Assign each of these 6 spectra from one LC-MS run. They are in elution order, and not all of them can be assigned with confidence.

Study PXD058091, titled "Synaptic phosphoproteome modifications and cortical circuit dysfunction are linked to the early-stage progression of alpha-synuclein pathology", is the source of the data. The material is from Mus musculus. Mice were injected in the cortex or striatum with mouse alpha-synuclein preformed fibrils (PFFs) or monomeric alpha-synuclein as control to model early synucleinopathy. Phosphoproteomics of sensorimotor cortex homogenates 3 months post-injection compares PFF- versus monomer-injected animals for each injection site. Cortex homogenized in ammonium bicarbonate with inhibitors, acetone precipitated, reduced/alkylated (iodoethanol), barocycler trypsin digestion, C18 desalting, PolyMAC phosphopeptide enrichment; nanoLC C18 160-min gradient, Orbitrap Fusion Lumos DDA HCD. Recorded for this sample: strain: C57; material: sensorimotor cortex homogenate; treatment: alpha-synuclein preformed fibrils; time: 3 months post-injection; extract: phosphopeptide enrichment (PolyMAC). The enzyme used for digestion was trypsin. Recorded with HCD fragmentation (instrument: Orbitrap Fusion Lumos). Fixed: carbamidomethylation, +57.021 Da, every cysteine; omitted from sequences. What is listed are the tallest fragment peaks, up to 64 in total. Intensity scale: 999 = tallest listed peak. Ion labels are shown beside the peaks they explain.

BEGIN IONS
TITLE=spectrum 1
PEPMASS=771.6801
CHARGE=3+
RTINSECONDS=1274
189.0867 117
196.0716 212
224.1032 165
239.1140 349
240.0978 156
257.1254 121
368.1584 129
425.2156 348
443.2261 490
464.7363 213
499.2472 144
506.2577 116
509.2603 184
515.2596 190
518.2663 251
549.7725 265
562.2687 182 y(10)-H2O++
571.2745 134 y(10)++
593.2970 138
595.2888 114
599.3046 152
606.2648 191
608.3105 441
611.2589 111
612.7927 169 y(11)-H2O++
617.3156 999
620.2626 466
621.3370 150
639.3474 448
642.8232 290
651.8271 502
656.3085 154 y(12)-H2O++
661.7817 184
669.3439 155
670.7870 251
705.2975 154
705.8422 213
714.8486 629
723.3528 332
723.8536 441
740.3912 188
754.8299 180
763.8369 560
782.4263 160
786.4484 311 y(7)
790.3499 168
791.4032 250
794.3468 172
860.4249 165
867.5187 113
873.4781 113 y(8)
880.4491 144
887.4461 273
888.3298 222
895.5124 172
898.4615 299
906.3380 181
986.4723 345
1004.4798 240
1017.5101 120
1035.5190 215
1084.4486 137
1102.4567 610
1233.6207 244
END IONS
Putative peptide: SSSPGAGGGHSTSTS[Phospho]TSPATTLQR as its M+1 isotope (speculative) or S[Phospho]SSPGAGGGHSTSTSTSPATTLQR as its M+1 isotope (speculative) or SSS[Phospho]PGAGGGHSTSTSTSPATTLQR as its M+1 isotope (speculative) or SSSPGAGGGHSTSTST[Phospho]SPATTLQR as its M+1 isotope (speculative)

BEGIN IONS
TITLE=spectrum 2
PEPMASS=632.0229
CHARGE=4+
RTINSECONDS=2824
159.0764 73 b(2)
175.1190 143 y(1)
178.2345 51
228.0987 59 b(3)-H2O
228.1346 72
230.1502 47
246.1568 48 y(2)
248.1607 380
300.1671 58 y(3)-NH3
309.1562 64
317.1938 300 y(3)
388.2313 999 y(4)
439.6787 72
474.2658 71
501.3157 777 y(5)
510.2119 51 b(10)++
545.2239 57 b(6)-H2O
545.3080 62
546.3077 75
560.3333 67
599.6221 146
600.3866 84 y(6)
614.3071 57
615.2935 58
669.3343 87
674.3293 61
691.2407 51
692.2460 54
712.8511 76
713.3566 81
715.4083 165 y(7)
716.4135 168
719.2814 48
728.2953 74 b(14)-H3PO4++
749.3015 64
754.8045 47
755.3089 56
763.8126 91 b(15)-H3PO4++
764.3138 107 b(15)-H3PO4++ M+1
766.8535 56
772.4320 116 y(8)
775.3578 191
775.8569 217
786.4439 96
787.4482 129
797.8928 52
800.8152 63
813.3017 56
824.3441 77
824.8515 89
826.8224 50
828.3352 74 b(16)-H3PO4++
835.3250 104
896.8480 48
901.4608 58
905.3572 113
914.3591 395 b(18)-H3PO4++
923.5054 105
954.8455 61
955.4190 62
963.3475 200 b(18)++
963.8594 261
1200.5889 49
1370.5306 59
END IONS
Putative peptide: SASTESGFHN[Deamidated]HTDT[Phospho]AEGDVLAAAR (good)

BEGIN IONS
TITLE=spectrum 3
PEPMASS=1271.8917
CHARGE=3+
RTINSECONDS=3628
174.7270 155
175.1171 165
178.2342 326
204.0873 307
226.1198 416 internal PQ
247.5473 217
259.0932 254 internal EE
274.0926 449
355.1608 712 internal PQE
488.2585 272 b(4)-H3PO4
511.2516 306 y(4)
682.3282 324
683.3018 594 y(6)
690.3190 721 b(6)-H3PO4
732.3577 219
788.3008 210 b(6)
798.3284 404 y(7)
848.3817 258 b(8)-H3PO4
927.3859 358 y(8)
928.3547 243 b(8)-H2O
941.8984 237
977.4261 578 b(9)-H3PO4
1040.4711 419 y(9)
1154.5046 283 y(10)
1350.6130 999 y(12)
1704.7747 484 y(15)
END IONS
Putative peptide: RYVS[Phospho]SDGTEKEEVTMQGMPQEPVNIEDGDNYSK as its M+1 isotope (fair) or RYVSS[Phospho]DGTEKEEVTMQGMPQEPVNIEDGDNYSK as its M+1 isotope (speculative)

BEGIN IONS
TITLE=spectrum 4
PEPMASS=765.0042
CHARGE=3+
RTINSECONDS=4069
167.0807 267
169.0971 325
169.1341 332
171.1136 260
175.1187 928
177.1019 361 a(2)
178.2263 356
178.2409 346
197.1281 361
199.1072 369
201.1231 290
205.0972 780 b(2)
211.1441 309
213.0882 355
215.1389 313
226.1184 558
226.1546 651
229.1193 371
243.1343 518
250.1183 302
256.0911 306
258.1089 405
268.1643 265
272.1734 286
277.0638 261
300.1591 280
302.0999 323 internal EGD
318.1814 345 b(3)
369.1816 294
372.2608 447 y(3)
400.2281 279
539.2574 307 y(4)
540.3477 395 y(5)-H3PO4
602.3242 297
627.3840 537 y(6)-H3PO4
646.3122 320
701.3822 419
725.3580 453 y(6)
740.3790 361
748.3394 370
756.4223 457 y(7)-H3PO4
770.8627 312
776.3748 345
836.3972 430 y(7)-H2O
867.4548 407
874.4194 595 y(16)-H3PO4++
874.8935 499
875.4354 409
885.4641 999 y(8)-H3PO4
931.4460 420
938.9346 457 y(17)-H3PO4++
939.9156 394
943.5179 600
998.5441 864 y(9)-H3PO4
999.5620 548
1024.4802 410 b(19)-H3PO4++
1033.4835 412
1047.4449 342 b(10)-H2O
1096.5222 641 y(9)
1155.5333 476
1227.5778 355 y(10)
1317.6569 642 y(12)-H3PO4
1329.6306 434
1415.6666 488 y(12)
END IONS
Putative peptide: FGLEGDEESTMLEESVS[Phospho]PKK as its M+1 isotope (firm)

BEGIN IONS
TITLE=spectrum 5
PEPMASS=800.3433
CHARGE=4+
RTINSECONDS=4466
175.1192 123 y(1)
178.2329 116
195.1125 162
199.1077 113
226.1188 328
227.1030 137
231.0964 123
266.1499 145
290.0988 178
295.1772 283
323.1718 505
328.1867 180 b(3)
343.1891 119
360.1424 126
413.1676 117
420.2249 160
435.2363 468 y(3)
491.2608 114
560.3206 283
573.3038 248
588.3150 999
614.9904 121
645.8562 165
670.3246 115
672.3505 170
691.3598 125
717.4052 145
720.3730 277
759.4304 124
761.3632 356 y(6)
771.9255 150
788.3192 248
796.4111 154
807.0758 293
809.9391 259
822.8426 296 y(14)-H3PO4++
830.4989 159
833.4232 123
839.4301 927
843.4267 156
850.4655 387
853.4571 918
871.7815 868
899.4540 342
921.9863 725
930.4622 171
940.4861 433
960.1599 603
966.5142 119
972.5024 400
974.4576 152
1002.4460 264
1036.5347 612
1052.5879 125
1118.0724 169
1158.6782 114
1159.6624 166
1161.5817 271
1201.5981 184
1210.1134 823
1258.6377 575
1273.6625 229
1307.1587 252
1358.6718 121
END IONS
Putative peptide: VDIITEEMPENALPS[Phospho]DEDDKDPNDPYR as its M+1 isotope (speculative)

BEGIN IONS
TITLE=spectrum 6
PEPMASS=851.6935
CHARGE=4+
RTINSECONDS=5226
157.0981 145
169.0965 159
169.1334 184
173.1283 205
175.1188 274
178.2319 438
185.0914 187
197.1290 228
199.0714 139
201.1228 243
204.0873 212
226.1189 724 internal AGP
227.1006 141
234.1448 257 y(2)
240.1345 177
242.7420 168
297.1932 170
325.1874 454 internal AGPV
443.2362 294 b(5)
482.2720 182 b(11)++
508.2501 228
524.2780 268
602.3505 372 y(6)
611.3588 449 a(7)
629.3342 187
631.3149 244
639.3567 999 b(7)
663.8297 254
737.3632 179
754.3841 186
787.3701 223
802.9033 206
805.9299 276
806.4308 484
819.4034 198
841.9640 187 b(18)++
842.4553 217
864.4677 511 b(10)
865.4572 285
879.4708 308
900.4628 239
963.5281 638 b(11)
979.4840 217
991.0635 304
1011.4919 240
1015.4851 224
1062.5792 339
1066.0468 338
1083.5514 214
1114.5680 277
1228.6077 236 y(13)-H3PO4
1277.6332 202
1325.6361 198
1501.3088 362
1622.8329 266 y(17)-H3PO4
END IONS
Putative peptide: RASAGPVPGAVVIAEGLHPSLPSPTGNST[Phospho]PLGTSK as its M+1 isotope (speculative) or RASAGPVPGAVVIAEGLHPSLPS[Phospho]PTGNSTPLGTSK as its M+1 isotope (speculative) or RASAGPVPGAVVIAEGLHPSLPSPTGNS[Phospho]TPLGTSK as its M+1 isotope (speculative) or RASAGPVPGAVVIAEGLHPSLPSPT[Phospho]GNSTPLGTSK as its M+1 isotope (speculative)